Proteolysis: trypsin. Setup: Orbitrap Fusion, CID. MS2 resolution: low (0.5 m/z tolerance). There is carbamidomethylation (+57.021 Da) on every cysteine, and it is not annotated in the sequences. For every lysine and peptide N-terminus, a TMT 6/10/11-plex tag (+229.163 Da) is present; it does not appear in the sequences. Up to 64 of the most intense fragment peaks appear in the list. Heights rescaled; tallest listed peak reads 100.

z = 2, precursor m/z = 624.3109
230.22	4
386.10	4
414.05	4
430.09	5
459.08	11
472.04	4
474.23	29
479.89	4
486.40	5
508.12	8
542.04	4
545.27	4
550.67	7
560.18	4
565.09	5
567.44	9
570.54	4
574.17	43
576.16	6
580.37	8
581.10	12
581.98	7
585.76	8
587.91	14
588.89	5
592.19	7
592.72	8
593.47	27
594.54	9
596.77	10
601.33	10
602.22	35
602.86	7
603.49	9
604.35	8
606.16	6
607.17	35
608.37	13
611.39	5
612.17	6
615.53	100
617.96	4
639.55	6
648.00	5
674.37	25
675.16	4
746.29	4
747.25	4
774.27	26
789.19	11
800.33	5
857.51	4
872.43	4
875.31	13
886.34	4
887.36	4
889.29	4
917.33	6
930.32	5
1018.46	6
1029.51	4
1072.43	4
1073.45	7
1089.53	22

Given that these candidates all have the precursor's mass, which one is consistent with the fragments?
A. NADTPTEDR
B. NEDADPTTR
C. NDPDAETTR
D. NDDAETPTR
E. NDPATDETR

Choice D, NDDAETPTR.

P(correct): 99%
Ions assigned:
459.08: b2+
474.23: y4+
574.17: b3+
603.49: y5+
615.53: precursor-H2O++
674.37: y6+
746.29: a5+
774.27: b5+
789.19: y7+
875.31: b6+
886.34: y8-H2O+
887.36: y8-NH3+
1073.45: b8+